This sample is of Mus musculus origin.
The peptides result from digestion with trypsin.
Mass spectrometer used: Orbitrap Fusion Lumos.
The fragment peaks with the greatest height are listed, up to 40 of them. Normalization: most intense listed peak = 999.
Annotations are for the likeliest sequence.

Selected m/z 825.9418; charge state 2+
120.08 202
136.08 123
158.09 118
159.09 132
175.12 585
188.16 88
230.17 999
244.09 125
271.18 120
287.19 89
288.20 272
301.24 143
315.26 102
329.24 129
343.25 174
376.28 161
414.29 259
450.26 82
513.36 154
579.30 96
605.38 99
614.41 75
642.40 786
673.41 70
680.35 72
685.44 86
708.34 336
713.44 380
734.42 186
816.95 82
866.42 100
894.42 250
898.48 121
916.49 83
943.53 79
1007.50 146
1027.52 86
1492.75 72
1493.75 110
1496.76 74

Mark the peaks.
175.12 = y1; 288.20 = y2; 943.53 = y7; 287.19 = b1; 450.26 = b2; 579.30 = b3; 708.34 = b4; 894.42 = b5; 1007.50 = b6; 158.09 = y1-NH3; 271.18 = y2-NH3; 680.35 = a4; 866.42 = a5; 136.08 = imm(Y); 159.09 = imm(W); 230.17 = whole tag

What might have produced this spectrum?
* (+229.16)-GYEEWLLNEIR (almost certain, 99%)

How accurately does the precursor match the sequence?
Calc. m/z 825.9381, error +4.5 ppm.

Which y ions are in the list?
y1, y2 and y7.

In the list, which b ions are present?
b1, b2, b3, b4, b5 and b6.

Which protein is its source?
Alpha-actinin-1 (Actn1, Q7TPR4), residues 377 to 387; the same sequence is also encoded elsewhere (other genes: 2).